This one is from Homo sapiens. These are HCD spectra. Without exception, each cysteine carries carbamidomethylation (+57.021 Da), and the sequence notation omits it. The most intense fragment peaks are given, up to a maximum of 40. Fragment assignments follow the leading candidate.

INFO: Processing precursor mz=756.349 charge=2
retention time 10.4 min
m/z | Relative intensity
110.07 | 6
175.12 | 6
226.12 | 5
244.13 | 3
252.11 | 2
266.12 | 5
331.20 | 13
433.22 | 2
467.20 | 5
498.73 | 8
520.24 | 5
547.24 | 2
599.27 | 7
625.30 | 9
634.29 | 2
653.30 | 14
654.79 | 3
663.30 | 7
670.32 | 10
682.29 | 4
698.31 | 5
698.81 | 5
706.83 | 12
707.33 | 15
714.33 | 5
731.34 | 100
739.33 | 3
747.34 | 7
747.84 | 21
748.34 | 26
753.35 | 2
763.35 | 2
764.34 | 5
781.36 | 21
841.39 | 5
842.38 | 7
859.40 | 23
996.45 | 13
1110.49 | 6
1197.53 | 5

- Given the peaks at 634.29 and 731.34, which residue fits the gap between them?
  Here the gap is 97.05, a match for proline (P) with its residue mass of 97.05.

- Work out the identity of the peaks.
  y1 +R at 175.12 | y4 +NSG at 433.22 | y5 +S at 520.24 | y6 +N at 634.29 | y7 +P at 731.34 | y8 +Q at 859.40 | y9 +H at 996.45 | y9(2+) at 498.73 | y10 +N at 1110.49 | y11 +S at 1197.53 | y11(2+) at 599.27 | y13(2+) +GA at 663.30 | b3 +VSG at 244.13 | b7 at 653.30 | b8 +Q at 781.36 | y8-H2O at 841.39 | y8-NH3 at 842.38 | y10-NH3(2+) at 547.24 | y13-NH3(2+) at 654.79 | y14-NH3(2+) at 698.31 | b3-H2O at 226.12 | b8-H2O at 763.35 | b8-NH3 at 764.34 | a7 at 625.30 | parent-H2O(2+) at 747.34 | parent-NH3(2+) at 747.84 | int(NH) at 252.11 | int(HQ) at 266.12 | int(SNHQ) at 467.20 | imm H at 110.07 | y14-NH3(2+) iso1 at 698.81 | parent-NH3(2+) iso1 at 748.34

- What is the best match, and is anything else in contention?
  VSGASNHQPNSNSGR
Estimated confidence: confident, 99%
Could also be: none

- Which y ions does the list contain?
  y1, y4, y5, y6, y7, y8, y9, y10, y11 and y13.